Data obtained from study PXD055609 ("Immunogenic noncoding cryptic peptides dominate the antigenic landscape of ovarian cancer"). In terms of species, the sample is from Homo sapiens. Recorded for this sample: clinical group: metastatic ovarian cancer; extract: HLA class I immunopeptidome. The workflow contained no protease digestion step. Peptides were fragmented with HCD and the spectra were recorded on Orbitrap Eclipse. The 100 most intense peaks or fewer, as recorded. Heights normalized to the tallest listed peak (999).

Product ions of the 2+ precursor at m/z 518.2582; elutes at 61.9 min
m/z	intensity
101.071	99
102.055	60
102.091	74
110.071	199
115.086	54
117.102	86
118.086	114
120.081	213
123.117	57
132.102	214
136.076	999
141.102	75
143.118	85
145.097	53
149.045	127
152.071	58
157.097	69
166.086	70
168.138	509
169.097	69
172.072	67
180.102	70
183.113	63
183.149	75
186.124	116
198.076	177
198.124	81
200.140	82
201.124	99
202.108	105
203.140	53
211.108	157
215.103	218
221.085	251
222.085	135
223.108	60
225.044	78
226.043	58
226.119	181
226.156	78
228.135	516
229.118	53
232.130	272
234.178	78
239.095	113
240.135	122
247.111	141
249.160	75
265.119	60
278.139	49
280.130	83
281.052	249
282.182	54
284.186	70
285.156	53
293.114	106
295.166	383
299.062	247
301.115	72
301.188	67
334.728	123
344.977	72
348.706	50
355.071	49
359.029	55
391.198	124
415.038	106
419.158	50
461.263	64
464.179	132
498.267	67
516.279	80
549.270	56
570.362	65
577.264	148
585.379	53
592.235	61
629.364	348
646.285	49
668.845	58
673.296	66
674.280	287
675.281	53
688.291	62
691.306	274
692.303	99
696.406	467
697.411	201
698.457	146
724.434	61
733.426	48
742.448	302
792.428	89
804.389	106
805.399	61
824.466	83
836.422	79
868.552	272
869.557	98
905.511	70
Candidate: VQYEGNINV [99%]
Precursor error: -1.4 ppm
Share of listed intensity explained: 32%
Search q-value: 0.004
Protein: Schlafen family member 5 (SLFN5, Q08AF3)
Order not shown by the fragments: V1-Q2
Fragment ions: 101.071 -> immonium Q; 102.055 -> immonium E; 118.086 -> y1; 136.076 -> immonium Y; 200.140 -> a2; 211.108 -> b2-NH3; 215.103 -> y2-NH3; 228.135 -> b2; 232.130 -> y2; 285.156 -> GNI internal; 301.115 -> EGN internal; 391.198 -> b3; 464.179 -> YEGN internal; 516.279 -> y5; 549.270 -> a5; 577.264 -> b5; 673.296 -> b6-H2O; 674.280 -> b6-NH3; 675.281 -> b6-NH3 isotope; 691.306 -> b6; 692.303 -> b6 isotope; 804.389 -> b7; 805.399 -> b7 isotope